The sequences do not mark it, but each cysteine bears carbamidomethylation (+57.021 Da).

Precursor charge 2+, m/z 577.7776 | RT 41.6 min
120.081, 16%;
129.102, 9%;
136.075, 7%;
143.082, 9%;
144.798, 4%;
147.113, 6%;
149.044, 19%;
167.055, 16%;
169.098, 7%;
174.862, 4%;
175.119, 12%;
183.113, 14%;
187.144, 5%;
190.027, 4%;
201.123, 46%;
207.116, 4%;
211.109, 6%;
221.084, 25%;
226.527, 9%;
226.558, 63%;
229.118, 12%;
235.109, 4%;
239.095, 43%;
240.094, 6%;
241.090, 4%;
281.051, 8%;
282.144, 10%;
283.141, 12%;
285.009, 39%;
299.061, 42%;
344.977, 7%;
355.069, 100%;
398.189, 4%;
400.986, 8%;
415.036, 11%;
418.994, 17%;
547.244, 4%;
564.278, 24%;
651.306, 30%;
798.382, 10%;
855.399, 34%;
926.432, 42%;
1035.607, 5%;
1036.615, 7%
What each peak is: y1 +R = 175.119, y4 +PYE = 564.278, y5 +S = 651.306, y6 +F = 798.382, y7 +G = 855.399, y8 +A = 926.432, b2 +EV = 229.118, y4-NH3 = 547.244, b2-H2O = 211.109, b3-H2O = 282.144, a2 = 201.123, Imm-F = 120.081, Imm-Y = 136.075
Peptide matches:
- EVAGFSPYER - 99%
Mods: none
Molecular formula: C52H75N13O17
Precursor error: +0.2 ppm
Backbone bonds with an ion: 6 of 9
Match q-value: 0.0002
Measured neutral mass: 1153.541 Da
Residues whose order the peaks leave open: E1-V2, P7-E9

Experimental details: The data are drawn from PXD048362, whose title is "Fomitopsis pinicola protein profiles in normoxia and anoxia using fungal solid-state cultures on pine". Organism of origin: Fomitopsis pinicola. Digested with trypsin. Measured on Orbitrap Exploris 480.